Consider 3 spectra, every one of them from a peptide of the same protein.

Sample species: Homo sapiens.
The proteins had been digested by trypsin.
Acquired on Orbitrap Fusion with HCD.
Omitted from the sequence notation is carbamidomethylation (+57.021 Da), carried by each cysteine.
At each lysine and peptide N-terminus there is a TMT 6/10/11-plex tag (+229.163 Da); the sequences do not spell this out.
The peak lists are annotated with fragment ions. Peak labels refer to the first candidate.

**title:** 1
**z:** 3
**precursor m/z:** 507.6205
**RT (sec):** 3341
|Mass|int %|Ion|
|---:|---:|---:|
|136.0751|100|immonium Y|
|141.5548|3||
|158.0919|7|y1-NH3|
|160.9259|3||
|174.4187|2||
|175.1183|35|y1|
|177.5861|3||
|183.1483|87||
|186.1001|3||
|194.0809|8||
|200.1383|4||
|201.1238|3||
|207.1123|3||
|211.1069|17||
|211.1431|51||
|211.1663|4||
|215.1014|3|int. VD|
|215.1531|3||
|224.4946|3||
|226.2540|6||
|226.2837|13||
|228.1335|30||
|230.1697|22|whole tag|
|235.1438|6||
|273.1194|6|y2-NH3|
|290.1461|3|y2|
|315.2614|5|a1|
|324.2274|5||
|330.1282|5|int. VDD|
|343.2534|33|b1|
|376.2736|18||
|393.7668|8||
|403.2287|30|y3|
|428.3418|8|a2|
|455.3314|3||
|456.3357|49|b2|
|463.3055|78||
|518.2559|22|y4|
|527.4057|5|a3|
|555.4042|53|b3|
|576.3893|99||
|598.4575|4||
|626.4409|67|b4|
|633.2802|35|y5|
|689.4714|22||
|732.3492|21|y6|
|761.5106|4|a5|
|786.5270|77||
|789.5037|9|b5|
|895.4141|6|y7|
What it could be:
  LIVAYVDDLDR (high)

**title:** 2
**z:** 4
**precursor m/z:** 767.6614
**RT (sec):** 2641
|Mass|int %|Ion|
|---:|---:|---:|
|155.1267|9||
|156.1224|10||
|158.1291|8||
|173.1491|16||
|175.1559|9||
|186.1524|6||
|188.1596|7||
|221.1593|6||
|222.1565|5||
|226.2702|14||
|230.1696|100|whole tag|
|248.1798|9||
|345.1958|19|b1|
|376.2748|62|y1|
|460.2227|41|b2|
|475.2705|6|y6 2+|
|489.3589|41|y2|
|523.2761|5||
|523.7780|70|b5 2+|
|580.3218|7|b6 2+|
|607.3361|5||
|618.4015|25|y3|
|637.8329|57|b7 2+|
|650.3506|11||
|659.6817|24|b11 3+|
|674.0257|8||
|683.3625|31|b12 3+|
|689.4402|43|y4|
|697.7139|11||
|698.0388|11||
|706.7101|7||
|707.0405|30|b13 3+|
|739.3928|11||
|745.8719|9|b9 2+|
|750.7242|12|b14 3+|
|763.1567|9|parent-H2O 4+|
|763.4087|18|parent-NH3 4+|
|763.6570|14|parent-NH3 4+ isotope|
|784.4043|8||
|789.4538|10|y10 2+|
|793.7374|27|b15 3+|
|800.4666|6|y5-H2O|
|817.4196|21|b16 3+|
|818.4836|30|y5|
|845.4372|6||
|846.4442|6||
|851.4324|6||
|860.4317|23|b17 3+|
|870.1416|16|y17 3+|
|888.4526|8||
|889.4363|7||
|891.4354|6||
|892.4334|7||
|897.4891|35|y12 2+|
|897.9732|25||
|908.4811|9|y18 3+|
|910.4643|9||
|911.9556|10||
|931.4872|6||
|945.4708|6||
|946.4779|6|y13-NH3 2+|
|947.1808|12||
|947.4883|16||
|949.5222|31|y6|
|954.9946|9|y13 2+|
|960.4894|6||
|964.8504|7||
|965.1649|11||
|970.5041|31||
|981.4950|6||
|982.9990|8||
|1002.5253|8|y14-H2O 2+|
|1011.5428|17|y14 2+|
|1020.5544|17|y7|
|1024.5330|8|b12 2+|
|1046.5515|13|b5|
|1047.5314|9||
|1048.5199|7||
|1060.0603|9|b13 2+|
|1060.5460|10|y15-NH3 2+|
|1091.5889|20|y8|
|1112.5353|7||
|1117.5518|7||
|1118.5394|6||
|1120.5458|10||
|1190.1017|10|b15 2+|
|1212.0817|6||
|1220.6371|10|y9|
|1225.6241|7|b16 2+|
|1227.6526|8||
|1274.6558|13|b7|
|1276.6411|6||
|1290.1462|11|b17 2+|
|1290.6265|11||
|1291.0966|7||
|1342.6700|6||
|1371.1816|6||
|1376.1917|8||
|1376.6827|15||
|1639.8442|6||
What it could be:
  DDNKDIDSEKEAAMEAEIK (high)

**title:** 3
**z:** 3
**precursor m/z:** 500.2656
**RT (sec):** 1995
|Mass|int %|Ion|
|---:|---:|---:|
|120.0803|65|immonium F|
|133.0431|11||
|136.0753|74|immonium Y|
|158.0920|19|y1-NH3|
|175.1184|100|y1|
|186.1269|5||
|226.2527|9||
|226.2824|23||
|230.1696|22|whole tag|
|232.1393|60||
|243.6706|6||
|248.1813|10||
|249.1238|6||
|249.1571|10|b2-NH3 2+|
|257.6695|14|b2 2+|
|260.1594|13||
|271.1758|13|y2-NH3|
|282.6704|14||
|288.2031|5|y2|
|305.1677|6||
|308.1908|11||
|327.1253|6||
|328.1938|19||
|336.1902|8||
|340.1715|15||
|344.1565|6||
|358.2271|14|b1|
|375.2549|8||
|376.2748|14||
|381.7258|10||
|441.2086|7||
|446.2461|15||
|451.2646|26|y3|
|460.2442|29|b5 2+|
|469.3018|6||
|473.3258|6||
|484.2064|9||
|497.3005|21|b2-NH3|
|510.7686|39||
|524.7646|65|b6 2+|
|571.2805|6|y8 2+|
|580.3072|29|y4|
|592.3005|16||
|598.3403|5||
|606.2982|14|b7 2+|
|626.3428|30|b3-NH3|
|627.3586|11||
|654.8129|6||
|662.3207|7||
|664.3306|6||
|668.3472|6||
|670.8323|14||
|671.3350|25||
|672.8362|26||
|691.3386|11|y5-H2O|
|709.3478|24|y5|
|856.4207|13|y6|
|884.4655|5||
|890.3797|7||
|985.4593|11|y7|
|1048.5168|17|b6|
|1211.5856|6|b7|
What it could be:
  QREFEEYIR (high)

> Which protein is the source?
Transcription elongation regulator 1 (TCERG1, O14776).

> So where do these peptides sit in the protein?
DDNKDIDSEKEAAMEAEIK (631-649), QREFEEYIR (1001-1009), LIVAYVDDLDR (1070-1080).

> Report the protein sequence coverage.
Of the 1098 residues in the protein, the peptides cover 39, or 4%.